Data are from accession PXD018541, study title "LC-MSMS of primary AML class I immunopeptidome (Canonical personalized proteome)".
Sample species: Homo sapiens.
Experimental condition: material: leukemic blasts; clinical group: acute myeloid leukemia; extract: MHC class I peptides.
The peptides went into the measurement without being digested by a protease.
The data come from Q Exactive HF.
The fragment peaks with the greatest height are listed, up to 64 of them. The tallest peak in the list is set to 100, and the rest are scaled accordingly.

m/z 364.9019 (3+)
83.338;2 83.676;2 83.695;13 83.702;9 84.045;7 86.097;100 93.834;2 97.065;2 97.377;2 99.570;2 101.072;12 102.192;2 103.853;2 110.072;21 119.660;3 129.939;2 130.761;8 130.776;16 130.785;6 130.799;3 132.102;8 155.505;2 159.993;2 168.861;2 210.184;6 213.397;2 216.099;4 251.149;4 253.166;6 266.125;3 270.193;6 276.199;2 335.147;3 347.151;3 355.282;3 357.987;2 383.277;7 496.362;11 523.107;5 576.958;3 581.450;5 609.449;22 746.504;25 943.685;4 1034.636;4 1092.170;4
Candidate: LRLLIHQSL, 0.99
Modified residues: none
Theoretical neutral mass: 1091.6815 Da
Explained intensity: 67%
Bond coverage: 6 of 8
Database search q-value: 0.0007
Organism: Homo sapiens
Marked peaks: 84.045 [imm. Q-NH3]; 86.097 [imm. L/I]; 101.072 [imm. Q]; 110.072 [imm. H]; 132.102 [y1]; 216.099 [int. QS]; 251.149 [int. IH]; 253.166 [b2-NH3]; 266.125 [int. HQ]; 270.193 [b2]; 355.282 [a3]; 383.277 [b3]; 496.362 [b4]; 581.450 [a5]; 609.449 [b5]; 746.504 [b6]